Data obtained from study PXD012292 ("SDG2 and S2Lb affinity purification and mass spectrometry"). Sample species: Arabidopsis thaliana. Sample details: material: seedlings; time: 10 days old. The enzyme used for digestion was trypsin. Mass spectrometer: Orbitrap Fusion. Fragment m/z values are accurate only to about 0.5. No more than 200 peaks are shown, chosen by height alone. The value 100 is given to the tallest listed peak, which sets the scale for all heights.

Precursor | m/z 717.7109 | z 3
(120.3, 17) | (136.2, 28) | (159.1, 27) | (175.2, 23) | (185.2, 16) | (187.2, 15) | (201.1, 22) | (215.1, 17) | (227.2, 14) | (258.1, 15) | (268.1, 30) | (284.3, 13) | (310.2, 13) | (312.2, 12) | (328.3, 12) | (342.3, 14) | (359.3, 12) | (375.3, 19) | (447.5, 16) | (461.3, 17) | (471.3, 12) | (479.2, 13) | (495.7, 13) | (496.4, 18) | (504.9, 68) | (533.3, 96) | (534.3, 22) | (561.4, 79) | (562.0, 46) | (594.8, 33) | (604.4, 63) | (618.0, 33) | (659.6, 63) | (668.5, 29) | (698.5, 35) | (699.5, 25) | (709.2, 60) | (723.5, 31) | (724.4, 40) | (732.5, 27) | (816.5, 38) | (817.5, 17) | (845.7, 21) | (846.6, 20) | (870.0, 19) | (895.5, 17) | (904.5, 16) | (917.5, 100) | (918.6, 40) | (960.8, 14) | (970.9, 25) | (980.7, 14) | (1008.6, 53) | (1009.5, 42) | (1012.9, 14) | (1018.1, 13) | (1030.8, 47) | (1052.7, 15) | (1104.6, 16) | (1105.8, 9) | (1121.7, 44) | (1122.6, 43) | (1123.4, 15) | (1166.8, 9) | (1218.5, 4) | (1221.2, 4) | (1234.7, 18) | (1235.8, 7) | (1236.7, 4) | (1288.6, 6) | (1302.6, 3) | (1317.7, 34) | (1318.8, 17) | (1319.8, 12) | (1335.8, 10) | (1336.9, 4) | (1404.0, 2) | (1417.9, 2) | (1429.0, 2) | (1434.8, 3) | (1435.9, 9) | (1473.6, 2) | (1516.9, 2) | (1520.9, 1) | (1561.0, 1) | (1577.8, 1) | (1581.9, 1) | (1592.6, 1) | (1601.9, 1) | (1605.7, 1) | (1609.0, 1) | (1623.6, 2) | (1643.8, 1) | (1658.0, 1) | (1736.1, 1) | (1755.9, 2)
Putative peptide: unidentified
Observed mass: 2150.111 Da